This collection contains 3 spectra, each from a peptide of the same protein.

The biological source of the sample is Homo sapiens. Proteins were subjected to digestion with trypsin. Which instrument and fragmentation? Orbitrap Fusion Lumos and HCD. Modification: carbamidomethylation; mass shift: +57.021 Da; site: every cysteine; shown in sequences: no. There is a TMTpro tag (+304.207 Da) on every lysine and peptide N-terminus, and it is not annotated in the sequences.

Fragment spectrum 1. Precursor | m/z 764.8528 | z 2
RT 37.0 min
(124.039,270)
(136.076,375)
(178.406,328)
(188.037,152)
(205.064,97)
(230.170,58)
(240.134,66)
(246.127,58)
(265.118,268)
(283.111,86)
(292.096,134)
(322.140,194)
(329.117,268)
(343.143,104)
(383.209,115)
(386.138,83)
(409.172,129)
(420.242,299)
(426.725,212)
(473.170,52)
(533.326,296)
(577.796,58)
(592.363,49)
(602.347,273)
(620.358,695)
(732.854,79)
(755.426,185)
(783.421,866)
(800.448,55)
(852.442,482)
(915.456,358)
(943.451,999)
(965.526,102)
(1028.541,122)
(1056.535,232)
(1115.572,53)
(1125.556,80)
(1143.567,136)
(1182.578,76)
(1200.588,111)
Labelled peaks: y2 at 329.117, y3 at 386.138, y4 at 473.170, b1 at 420.242, b2 at 533.326, b3 at 620.358, b4 at 783.421, b5 at 943.451, b6 at 1056.535, b7 at 1143.567, b8 at 1200.588, y2-CH4SO at 265.118, y3-CH4SO at 322.140, y4-CH4SO at 409.172, b3-H2O at 602.347, b7-H2O at 1125.556, b8-H2O at 1182.578, a3 at 592.363, a4 at 755.426, a5 at 915.456, a6 at 1028.541, a7 at 1115.572, parent-CH4SO²⁺ at 732.854, int. GM[Oxidation] at 205.064, int. SGM[Oxidation] at 292.096, Imm-Y at 136.076
Best hit: DLSYCLSGM[Oxidation]Y
Probability: 0.99

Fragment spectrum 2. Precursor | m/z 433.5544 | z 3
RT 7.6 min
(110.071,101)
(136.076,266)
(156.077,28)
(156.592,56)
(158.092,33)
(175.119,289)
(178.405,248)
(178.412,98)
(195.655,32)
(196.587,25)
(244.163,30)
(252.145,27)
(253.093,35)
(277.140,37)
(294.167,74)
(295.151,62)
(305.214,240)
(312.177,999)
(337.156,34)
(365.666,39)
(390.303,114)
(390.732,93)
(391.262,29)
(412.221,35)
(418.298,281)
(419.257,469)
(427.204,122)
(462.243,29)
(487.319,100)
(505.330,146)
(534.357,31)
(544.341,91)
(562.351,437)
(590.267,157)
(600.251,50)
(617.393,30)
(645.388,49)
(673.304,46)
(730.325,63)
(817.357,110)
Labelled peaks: y1 at 175.119, y2 at 312.177, y2²⁺ at 156.592, y3 at 427.204, y4 at 590.267, b1 at 418.298, b2 at 505.330, b3 at 562.351, y1-NH3 at 158.092, y2-H2O at 294.167, y2-NH3 at 295.151, y5-CH4SO at 673.304, y6-CH4SO at 730.325, y7-CH4SO at 817.357, b2-H2O at 487.319, b3-H2O at 544.341, b4-CH4SO at 645.388, a1 at 390.303, a3 at 534.357, parent-CH4SO³⁺ at 412.221, int. DH at 253.093, Imm-H at 110.071, Imm-Y at 136.076, tag ion at 305.214
Best hit: LSGM[Oxidation]YDHR
Probability: 0.99

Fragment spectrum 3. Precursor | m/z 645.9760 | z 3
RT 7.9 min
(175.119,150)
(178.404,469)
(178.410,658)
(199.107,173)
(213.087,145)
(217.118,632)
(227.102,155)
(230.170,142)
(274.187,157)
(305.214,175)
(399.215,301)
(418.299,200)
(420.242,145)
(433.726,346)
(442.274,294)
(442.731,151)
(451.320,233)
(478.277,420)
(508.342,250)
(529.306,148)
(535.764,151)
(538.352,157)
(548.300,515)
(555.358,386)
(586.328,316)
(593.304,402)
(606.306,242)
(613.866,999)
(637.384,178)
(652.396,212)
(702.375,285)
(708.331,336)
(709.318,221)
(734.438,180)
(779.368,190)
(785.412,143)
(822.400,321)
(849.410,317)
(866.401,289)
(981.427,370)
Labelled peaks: y1 at 175.119, y2 at 274.187, y4 at 478.277, y5 at 593.304, y6 at 708.331, y7 at 779.368, y8 at 866.401, y9 at 981.427, b1 at 442.274, b2 at 529.306, b3 at 586.328, b5²⁺ at 399.215, b6²⁺ at 442.731, b8²⁺ at 535.764, b6-H2O²⁺ at 433.726, tag ion at 305.214
Best hit: HSGPNSADSAN[Deamidated]DGFVR
Probability: 0.99

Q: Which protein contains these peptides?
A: Heterogeneous nuclear ribonucleoprotein F (HNRNPF, P52597).

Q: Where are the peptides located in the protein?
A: HSGPNSADSANDGFVR (99-114), DLSYCLSGMY (263-272), LSGMYDHR (268-275).

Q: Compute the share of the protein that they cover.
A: The coverage comes to 29 of 415 residues, or 7%.